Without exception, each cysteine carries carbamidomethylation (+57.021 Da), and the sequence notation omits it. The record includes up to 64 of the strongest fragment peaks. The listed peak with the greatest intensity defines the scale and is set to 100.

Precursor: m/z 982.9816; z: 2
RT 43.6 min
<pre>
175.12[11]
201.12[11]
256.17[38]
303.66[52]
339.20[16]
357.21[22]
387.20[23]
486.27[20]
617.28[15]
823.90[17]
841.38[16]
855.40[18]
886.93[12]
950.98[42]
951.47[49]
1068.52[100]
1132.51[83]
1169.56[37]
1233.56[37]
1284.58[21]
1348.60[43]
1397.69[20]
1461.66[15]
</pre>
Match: GVVTFLDTPGHEAFTAM(+15.99)R [0.90]
Elemental formula: C87H133N23O27S
Precursor mass error: +1.2 ppm
From protein: Translation initiation factor IF-2 (infB, A0A107YM86)
Protein positions: 517-534
Neutral mass: 1963.949 Da
Order taken from the database: G1-V3, P9-H11, E12-M17
Peak identities:
175.12 → y1+
841.38 → y7+
1132.51 → y10+
1233.56 → y11+
617.28 → y11++
1348.60 → y12+
1461.66 → y13+
855.40 → y15++
256.17 → b3+
357.21 → b4+
1068.52 → y10-CH4SO+
1169.56 → y11-CH4SO+
339.20 → b4-H2O+
486.27 → b5-H2O+
886.93 → b17-H2O++
201.12 → int. VT

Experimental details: The sample comes from Burkholderia sp. H5.7(2011). Sample conditions: strain: SRS-46; genome: SAMN08567954; material: cells; treatment: uranyl nitrate; dose: 1000 µM uranium; time: 1 day; medium: 4 M medium with 0.04% yeast extract. The proteins had been digested by trypsin. The measurements were made on Q Exactive.